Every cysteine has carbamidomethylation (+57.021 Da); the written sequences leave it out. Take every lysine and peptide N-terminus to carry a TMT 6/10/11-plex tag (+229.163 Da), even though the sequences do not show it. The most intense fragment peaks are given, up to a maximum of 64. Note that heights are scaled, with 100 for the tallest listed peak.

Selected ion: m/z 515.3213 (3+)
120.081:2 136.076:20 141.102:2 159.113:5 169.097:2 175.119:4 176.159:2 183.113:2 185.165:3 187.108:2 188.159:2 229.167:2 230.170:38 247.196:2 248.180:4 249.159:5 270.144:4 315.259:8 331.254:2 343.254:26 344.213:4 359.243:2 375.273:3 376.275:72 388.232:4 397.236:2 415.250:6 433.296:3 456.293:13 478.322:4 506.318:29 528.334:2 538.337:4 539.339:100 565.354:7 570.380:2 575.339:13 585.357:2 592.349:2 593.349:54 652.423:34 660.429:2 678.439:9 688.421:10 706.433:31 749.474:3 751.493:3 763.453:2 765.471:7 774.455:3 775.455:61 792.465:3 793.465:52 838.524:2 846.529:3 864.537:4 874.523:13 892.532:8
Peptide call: LYSLSVLYK
Estimated confidence: confident
Modifications: only the fixed ones; Monoisotopic mass: 1542.9427 Da; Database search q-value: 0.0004; Organism: Homo sapiens; Precursor neutral mass: 1542.942 Da
Assignments:
  376.28 y1
  539.34 y2
  652.42 y3
  751.49 y4
  838.52 y5
  343.25 b1
  506.32 b2
  593.35 b3
  706.43 b4
  793.47 b5
  892.53 b6
  592.35 y8-H2O++
  575.34 b3-H2O
  688.42 b4-H2O
  775.46 b5-H2O
  874.52 b6-H2O
  315.26 a1
  478.32 a2
  565.35 a3
  678.44 a4
  765.47 a5
  864.54 a6
  159.11 internal SV-CO
  169.10 internal SV-H2O
  187.11 internal SV
  136.08 imm. Y
  230.17 tag ion

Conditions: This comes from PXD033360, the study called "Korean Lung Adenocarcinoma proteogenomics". Species: Homo sapiens. Sample conditions: material: lung tissue; clinical group: never-smoker lung adenocarcinoma without EGFR or ALK alteration; extract: tryptic peptides, high-pH reversed-phase fraction, global proteome; fraction: 9. Enzyme: trypsin. Acquisition details: instrument Q Exactive, fragmentation HCD.